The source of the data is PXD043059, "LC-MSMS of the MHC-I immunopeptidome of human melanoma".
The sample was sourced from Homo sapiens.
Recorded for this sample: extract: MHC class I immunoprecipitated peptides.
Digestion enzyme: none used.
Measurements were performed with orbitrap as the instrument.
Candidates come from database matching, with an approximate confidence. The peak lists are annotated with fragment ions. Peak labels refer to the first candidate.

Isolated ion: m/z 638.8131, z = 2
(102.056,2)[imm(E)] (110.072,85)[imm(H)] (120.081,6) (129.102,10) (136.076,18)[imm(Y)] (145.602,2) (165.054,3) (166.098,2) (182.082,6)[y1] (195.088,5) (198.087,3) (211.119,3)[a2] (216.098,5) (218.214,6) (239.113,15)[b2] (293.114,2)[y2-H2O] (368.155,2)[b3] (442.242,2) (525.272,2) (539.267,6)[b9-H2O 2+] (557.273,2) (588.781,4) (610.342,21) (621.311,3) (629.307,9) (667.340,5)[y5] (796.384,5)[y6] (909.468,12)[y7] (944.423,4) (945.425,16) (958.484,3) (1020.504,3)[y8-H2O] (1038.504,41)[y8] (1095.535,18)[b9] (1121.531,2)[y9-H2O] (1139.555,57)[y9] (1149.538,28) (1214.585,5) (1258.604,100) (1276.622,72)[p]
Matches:
1. HTELERSLEY 99%
Mods: none
Precursor error: +1.7 ppm
Bond coverage: 6 of 9
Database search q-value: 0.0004
Neutral mass: 1275.612 Da